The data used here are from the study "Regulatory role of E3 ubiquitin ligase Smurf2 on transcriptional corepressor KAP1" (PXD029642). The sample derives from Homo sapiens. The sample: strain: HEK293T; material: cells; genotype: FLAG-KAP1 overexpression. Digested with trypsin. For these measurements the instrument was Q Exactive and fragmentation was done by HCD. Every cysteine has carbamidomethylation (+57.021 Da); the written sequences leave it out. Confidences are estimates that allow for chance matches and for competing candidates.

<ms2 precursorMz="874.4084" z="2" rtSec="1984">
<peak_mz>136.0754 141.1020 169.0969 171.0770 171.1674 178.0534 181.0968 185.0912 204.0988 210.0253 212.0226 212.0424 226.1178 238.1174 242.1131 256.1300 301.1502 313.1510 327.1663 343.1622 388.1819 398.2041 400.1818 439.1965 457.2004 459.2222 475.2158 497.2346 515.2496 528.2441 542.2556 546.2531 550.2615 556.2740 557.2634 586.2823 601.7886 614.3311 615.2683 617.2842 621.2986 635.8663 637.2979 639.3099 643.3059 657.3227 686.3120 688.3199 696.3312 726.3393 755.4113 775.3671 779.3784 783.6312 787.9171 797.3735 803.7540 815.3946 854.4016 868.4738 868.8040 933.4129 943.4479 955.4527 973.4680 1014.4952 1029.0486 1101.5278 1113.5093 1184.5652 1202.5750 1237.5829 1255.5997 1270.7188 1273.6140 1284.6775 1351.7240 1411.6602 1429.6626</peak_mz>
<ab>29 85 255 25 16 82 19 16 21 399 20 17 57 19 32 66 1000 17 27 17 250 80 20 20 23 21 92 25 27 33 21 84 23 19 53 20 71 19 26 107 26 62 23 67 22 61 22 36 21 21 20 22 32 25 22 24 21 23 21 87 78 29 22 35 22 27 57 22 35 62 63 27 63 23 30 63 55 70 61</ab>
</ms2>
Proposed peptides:
  STAPSAAASASASAAASSPAGG, 99%
Molecular formula: C69H114N22O31
Calculated monoisotopic mass: 1746.8020 Da
Error: +0.1 ppm
Share of listed intensity explained: 64%
Bonds covered: 12 of 21
Observed mass: 1746.802 Da
Order not shown by the fragments: S1-A6, S9-A10, S11-A12, A20-G22
Peak identities: 301.1502 = y4 | 169.0969 = internal AP | 388.1819 = y5 | 617.2842 = y8 | 475.2158 = y6 | 141.1020 = internal AP-CO | 546.2531 = y7 | 398.2041 = internal PSAAA | 639.3099 = b8-H2O | 256.1300 = internal APS | 1202.5750 = b15 | 1255.5997 = b16-H2O | 1184.5652 = b15-H2O | 1429.6626 = b18-H2O | 657.3227 = b8 | 226.1178 = internal PAG | 688.3199 = y9 | 955.4527 = b12-H2O | 1113.5093 = b14-H2O | 528.2441 = y7-H2O | 242.1131 = b3-H2O | 1273.6140 = b16 | 933.4129 = y12 | 515.2496 = b6 | 327.1663 = internal APSA | 171.0770 = b2-H2O | 497.2346 = b6-H2O | 797.3735 = b10-H2O | 457.2004 = y6-H2O | 815.3946 = b10 | 775.3671 = y10 | 973.4680 = b12 | 726.3393 = b9-H2O | 204.0988 = y3 | 586.2823 = b7 | 238.1174 = internal APS-H2O | 313.1510 = internal SPAG | 343.1622 = internal ASSP | 185.0912 = internal PS